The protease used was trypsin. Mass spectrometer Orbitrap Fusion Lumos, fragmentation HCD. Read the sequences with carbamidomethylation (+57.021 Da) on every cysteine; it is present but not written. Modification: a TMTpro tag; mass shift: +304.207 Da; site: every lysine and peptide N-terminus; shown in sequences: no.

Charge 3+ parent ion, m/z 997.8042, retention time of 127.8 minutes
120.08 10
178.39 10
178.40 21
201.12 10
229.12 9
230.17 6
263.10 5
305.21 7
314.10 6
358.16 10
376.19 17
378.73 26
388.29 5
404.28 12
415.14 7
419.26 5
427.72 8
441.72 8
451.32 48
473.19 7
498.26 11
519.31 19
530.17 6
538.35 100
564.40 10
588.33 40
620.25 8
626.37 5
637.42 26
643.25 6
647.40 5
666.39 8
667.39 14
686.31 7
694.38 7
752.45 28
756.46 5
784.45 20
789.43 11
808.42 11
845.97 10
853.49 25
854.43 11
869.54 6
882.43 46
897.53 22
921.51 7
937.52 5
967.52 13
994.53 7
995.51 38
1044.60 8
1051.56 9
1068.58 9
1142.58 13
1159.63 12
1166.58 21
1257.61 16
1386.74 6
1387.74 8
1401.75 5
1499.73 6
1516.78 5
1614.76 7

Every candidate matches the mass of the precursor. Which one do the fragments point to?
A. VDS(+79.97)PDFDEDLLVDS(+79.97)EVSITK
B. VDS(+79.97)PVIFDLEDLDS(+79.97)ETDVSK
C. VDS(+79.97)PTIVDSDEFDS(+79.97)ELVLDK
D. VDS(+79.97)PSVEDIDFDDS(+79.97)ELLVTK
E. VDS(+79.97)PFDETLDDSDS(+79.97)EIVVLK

B

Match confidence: secure
Marked peaks: 120.08: immonium F, 201.12: internal-DL-CO, 229.12: internal-DL, 263.10: internal-FD, 305.21: tag ion, 358.16: internal-DLE, 376.19: internal-IFD, 404.28: b1, 451.32: y1, 473.19: internal-DLED, 519.31: b2, 538.35: y2, 588.33: b3-H3PO4, 637.42: y3, 686.31: b3, 752.45: y4, 784.45: b5-H3PO4, 853.49: y5, 854.43: a5, 882.43: b5, 897.53: b6-H3PO4, 967.52: a6, 995.51: b6, 1044.60: b7-H3PO4, 1051.56: y7-H3PO4, 1142.58: b7, 1159.63: b8-H3PO4, 1166.58: y8-H3PO4, 1257.61: b8, 1401.75: b10-H3PO4, 1499.73: b10, 1516.78: b11-H3PO4, 1614.76: b11